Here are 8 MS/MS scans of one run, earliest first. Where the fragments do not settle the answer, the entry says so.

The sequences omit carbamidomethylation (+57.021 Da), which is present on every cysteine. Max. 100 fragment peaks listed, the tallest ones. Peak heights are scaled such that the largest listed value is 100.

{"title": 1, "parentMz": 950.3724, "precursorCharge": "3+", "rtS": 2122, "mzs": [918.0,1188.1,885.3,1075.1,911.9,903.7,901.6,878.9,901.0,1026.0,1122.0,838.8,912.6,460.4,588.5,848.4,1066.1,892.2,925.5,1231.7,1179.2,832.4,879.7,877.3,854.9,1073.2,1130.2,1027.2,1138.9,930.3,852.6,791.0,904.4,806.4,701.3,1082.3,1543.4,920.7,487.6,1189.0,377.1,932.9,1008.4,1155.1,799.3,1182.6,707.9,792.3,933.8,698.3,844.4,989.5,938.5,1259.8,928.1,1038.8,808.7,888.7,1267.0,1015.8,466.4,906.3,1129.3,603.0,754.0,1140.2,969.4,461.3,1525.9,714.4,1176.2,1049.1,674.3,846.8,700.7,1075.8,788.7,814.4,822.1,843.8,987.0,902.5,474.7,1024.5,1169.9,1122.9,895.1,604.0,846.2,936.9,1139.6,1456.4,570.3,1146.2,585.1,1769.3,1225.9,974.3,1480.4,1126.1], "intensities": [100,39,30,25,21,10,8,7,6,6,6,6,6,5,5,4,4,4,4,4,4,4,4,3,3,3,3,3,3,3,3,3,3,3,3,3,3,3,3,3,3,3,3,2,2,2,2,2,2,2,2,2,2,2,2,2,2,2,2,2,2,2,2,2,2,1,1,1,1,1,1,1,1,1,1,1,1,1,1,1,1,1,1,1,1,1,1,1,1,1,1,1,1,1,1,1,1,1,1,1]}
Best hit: GYSS(ph)PEPDIQDSS(ph)GS(ph)EAQSVKPSTR (confidence 30%) or GYS(ph)SPEPDIQDSS(ph)GS(ph)EAQSVKPSTR (confidence 25%) or GY(ph)SSPEPDIQDSS(ph)GS(ph)EAQSVKPSTR (confidence 10%) or GYSS(ph)PEPDIQDS(ph)SGS(ph)EAQSVKPSTR (confidence 10%)
Too few site-determining ions to place the modification firmly.
Neutral mass: 2848.095 Da
Peak identities (best match):
918.0,precursor-H3PO4+++
1188.1,y21++
885.3,a8
1075.1,y19++
911.9,y16++
903.7,y16-H2O++
1026.0,y19-H3PO4++
460.4,y4
588.5,y5
701.3,b6
377.1,b4-H3PO4
1008.4,b9-H2O
698.3,y13-H3PO4++
989.5,b18-H3PO4++
461.3,y4 isotope

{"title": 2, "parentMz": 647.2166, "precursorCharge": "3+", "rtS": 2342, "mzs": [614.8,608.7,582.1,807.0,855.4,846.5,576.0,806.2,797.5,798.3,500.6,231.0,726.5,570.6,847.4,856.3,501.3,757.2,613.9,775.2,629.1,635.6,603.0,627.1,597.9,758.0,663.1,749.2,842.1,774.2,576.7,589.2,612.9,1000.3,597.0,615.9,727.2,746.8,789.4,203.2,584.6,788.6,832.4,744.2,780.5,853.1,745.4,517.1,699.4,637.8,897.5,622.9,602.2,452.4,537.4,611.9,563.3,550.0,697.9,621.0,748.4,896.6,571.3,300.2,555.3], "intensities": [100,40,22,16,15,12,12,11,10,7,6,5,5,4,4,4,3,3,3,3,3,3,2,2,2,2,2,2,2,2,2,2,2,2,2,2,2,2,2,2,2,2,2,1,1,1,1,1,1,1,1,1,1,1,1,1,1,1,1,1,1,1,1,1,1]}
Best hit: TECGS(ph)TGS(ph)PASS(ph)FHFK (confidence 60%) or TECGS(ph)TGS(ph)PAS(ph)SFHFK (confidence 30%) or TECGST(ph)GS(ph)PASS(ph)FHFK (confidence 5%)
Too few site-determining ions to place the modification firmly.
Neutral mass: 1938.628 Da
Peak identities (best match):
614.8,precursor-H3PO4+++
855.4,y14++
846.5,y14-H2O++
806.2,y14-H3PO4++
500.6,y8++
231.0,b2
726.5,y13-H3PO4++
842.1,b8-H3PO4
589.2,b11-H2O++

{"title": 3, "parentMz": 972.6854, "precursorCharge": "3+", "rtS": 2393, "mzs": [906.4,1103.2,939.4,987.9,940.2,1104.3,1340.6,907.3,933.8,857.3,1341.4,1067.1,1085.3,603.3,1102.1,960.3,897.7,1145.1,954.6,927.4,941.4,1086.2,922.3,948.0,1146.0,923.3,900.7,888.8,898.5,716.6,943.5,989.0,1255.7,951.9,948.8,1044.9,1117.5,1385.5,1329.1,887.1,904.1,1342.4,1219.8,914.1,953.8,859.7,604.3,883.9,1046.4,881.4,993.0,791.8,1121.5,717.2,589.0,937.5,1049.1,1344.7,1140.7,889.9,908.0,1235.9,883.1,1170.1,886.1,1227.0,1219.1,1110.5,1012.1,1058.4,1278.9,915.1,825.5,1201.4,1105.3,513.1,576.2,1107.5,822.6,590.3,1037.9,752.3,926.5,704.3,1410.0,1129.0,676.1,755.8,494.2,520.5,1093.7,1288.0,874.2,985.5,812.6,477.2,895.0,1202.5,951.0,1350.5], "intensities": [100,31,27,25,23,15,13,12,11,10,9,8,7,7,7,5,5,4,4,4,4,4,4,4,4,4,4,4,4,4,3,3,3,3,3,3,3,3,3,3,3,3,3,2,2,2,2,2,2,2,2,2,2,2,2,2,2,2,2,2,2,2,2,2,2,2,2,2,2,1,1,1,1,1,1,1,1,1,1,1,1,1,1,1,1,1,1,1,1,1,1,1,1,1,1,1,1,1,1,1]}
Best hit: ESTGSYSDLYPDSDDS(ph)S(ph)EDQVENSK selected as M+2 (confidence 45%) or ESTGSYSDLYPDS(ph)DDSS(ph)EDQVENSK selected as M+2 (confidence 25%) or ESTGSYSDLYPDS(ph)DDS(ph)SEDQVENSK selected as M+2 (confidence 15%)
Too few site-determining ions to place the modification firmly.
Neutral mass: 2915.034 Da (M+2 peak)
Peak identities (best match):
906.4,y15++
1103.2,b10
939.4,precursor-H3PO4+++
987.9,y16++
1104.3,b10 isotope
1340.6,y23-H2O++ or b23++
857.3,y15-H3PO4++
1085.3,b10-H2O
1145.1,y19++
1086.2,b10-H2O isotope
922.3,b9-H2O

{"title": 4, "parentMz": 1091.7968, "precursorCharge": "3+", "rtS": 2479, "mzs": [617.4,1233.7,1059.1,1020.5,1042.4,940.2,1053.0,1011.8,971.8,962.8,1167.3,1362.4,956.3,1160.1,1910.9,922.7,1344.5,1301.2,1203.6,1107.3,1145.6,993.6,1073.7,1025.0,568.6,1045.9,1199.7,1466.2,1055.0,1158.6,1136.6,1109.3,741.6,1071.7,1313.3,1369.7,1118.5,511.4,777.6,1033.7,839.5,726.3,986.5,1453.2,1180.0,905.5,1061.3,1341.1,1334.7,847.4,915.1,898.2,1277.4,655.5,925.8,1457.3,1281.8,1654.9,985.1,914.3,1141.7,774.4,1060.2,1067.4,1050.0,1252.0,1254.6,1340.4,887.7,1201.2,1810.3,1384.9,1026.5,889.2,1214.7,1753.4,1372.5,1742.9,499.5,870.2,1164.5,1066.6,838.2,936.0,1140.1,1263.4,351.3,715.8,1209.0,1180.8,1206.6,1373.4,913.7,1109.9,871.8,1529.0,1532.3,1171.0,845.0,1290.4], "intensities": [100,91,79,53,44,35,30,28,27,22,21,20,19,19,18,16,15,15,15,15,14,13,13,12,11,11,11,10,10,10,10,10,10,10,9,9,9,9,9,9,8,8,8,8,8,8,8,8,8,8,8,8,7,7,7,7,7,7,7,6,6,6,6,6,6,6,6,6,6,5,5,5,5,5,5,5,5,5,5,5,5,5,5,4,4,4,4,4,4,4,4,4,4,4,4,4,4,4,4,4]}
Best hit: AEPAS(ph)PDS(ph)PKGS(ph)SETETEPPVTLASGPAPAR (confidence 40%) or AEPAS(ph)PDS(ph)PKGSS(ph)ETETEPPVTLASGPAPAR (confidence 30%) or AEPAS(ph)PDS(ph)PKGSSET(ph)ETEPPVTLASGPAPAR (confidence 10%)
Too few site-determining ions to place the modification firmly.
Neutral mass: 3272.369 Da
Peak identities (best match):
617.4,y13++
1233.7,y13
1059.1,precursor-H3PO4+++
1020.5,b18++ or b19-H3PO4++
940.2,y10
1011.8,b18-H2O++ or b9
971.8,b18-H3PO4++
1167.3,b21++
1362.4,y14
956.3,b17++
1344.5,y14-H2O or b25-H2O++
1301.2,b24-NH3++ or b24-H2O++
1025.0,y29+++
568.6,y12++
1466.2,b28++
1158.6,b21-H2O++ or b21-NH3++
1136.6,y12
1109.3,b20-NH3++ or b20-H2O++
741.6,b14-H3PO4++
1369.7,y26++
1118.5,b21-H3PO4++ or y12-H2O
726.3,y8 or b13++
1453.2,y27++
1180.0,y23++
905.5,b16++
847.4,y17++
915.1,b8
1067.4,y21++
1810.3,b16
1140.1,b10
1263.4,y24++

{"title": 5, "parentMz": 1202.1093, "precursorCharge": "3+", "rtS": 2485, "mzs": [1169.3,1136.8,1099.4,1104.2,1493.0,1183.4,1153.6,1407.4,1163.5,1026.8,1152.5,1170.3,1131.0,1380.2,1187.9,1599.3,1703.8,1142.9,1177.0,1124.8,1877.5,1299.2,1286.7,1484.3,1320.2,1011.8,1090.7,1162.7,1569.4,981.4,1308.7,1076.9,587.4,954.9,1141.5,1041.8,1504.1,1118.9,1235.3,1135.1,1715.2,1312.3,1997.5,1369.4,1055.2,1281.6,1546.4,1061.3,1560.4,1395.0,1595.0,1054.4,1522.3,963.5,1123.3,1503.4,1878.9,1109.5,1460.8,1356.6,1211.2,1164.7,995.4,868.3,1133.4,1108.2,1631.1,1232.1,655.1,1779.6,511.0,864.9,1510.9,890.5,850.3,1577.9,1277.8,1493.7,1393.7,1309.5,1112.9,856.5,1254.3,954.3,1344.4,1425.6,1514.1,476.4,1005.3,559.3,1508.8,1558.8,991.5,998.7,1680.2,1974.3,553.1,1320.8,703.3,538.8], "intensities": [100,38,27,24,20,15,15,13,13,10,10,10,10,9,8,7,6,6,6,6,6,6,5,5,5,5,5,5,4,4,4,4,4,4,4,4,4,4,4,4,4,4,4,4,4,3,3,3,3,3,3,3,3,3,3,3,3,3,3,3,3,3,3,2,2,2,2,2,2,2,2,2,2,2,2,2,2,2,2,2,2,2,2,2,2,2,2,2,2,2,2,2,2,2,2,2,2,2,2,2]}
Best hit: not identified
Neutral mass: 3603.306 Da

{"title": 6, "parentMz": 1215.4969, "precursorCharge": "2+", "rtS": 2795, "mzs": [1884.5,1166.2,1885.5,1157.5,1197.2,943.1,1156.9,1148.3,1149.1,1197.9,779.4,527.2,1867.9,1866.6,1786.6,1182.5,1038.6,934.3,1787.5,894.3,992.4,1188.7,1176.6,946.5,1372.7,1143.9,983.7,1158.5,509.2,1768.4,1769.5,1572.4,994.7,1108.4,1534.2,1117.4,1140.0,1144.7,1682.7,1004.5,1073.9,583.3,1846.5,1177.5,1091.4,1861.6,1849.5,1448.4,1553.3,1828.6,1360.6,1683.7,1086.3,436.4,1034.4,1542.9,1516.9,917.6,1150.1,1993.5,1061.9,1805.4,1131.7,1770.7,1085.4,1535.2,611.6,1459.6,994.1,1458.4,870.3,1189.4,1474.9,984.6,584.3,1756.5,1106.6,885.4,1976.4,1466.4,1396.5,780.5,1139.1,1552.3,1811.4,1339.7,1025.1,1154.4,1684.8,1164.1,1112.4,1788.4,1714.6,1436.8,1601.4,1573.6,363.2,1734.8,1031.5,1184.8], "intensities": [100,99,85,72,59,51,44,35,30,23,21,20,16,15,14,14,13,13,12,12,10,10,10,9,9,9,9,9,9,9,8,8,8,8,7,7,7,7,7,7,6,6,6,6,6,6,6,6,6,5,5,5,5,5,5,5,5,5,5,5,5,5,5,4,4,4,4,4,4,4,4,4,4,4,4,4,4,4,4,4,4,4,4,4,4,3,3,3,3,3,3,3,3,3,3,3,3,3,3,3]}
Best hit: NTETVPSQNNS(ph)GSSS(ph)PVFNFR selected as M+1 (confidence 85%) or NTETVPSQNNSGS(ph)SS(ph)PVFNFR selected as M+1 (confidence 5%)
Too few site-determining ions to place the modification firmly.
Theoretical neutral mass: 2427.9734 Da
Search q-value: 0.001
Neutral mass: 2428.979 Da (M+1 peak)
Order taken from the database: N1-T4, P6-Q8, S11-S13, P16-V17, F18-R21
Peak identities (best match):
1884.5,y16
1166.2,precursor-H3PO4++
1885.5,y16 isotope
943.1,y16++
1149.1,y20-H2O++
779.4,y6
527.2,b5-H2O
1866.6,y16-H2O
1786.6,y16-H3PO4
894.3,y15++ or y16-H3PO4++
992.4,y17++
946.5,y7
1572.4,y13
1682.7,y14-H2O
583.3,y4
1846.5,b17
1828.6,b17-H2O
1360.6,y12-H3PO4
1683.7,y14-H2O isotope
1085.4,b10
1459.6,y12 isotope
994.1,y18-H3PO4++
1458.4,y12
1466.4,b14-NH3
1396.5,b13
780.5,y6 isotope
1154.4,b11-H3PO4

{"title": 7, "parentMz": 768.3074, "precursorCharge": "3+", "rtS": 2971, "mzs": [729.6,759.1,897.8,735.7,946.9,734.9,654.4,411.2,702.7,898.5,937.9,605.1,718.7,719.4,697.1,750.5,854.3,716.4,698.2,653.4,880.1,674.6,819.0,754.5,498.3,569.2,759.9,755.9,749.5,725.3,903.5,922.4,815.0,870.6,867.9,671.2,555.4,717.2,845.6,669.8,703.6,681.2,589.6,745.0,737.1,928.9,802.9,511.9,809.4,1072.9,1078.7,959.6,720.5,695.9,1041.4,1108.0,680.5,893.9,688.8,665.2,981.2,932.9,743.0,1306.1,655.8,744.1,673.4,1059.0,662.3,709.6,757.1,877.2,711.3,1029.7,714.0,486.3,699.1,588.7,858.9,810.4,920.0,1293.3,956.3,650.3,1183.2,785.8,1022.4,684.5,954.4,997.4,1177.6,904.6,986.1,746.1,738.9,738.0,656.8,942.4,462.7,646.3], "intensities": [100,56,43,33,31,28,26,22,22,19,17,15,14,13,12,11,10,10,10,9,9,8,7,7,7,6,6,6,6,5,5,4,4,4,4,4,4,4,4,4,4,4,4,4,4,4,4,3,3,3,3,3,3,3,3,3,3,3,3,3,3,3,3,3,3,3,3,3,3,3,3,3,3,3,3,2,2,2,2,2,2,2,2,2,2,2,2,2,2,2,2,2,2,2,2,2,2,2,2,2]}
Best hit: SS(ph)KASLGS(ph)LEGEVEAEASS(ph)PK (confidence 15%) or S(ph)SKASLGS(ph)LEGEVEAEASS(ph)PK (confidence 15%) or SS(ph)KAS(ph)LGSLEGEVEAEASS(ph)PK (confidence 15%) or S(ph)S(ph)KASLGSLEGEVEAEASS(ph)PK (confidence 15%)
Too few site-determining ions to place the modification firmly.
Neutral mass: 2301.900 Da
Peak identities (best match):
759.1,b14-H2O++
897.8,b18-H3PO4++
735.7,precursor-H3PO4+++
946.9,b18++
411.2,y3
898.5,y8
937.9,b18-H2O++
605.1,b12-H3PO4++
718.7,b14-H3PO4++
854.3,b17-H3PO4++
819.0,b16-H3PO4++
754.5,b15-H3PO4++
498.3,y4
569.2,y5
867.9,b16++
511.9,b10-H3PO4++
711.3,b7
997.4,y9

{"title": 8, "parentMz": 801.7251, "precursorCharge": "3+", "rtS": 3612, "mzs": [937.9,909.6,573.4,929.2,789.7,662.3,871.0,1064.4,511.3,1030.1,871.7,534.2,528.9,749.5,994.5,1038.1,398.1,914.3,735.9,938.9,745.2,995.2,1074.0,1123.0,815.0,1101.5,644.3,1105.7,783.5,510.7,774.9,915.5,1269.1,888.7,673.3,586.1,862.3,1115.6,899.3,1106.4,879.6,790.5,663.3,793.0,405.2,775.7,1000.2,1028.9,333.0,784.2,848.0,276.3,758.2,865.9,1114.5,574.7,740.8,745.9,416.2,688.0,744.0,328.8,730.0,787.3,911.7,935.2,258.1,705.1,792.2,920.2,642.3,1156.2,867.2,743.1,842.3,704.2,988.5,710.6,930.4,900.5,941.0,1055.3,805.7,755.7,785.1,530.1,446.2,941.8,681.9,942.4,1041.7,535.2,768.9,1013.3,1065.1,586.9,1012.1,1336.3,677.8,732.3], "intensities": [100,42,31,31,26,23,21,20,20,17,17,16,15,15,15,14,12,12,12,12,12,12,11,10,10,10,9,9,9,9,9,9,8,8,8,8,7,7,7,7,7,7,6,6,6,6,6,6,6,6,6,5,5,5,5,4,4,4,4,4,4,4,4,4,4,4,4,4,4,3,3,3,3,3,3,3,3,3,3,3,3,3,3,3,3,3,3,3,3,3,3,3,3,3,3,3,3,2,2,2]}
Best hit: (carb)-DVASLGSQLQDTQELLQEETR (confidence 85%)
Theoretical neutral mass: 2402.1561 Da
Error: -1.1 ppm
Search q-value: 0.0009
Neutral mass: 2402.153 Da
Order taken from the database: V2-A3, Q8-L9, Q10-T12, Q13-L15, E19-R21
Peak identities:
937.9,y16++
909.6,y15++
573.4,y9++
662.3,y5
1064.4,b19++ or y19-H2O++
511.3,b5-H2O
871.7,b16++
534.2,y4
749.5,b14-H2O++
994.5,y17++
1038.1,y18++
398.1,b4-H2O
914.3,b9
745.2,y12++
1123.0,y20++
815.0,b15++
644.3,y5-H2O
915.5,b9 isotope
673.3,b7
586.1,b6
663.3,y5 isotope
405.2,y3
865.9,y14++
416.2,b4
535.2,y4 isotope
586.9,b6 isotope

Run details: organism=Mus musculus. Cleavage enzyme: trypsin. These are CID spectra acquired on LTQ Orbitrap. Expect fragment mass errors of up to 0.5 m/z.